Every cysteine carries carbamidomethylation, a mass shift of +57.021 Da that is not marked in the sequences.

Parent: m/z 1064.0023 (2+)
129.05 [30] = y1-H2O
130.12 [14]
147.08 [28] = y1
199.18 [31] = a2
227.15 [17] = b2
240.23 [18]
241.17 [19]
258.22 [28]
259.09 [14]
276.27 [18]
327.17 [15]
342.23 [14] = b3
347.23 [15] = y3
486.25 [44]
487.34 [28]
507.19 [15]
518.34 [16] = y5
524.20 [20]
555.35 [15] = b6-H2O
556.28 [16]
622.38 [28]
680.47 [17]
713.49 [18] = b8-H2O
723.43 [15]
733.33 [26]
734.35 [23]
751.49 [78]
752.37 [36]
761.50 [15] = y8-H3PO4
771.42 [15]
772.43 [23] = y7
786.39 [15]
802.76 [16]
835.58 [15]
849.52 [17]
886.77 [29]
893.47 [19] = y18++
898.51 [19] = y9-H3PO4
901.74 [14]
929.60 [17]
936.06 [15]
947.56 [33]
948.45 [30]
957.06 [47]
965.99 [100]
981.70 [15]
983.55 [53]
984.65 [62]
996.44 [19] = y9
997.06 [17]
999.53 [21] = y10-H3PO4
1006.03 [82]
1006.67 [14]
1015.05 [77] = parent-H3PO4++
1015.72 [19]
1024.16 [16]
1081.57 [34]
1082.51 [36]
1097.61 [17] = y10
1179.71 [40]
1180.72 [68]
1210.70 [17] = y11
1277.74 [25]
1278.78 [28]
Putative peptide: LIDSSGSASVLTHSSS[Phospho]GNSLK
Certainty: more likely than not, 80%
Alternatives: LIDSSGSASVLTHSS[Phospho]SGNSLK (less likely, 10%)
Source protein: Oxysterol-binding protein-related protein 9 (OSBPL9, Q96SU4)
Protein positions: 311-331
Species: Homo sapiens
Measured neutral mass: 2125.990 Da

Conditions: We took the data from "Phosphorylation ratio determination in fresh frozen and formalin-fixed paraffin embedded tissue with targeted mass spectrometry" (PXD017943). Species sampled: Homo sapiens. Experimental condition: material: formalin-fixed paraffin-embedded brain tissue; clinical group: glioblastoma multiforme. Instrument of acquisition: Orbitrap Fusion Lumos. Fragment masses are of low resolution, good to about 0.5 m/z.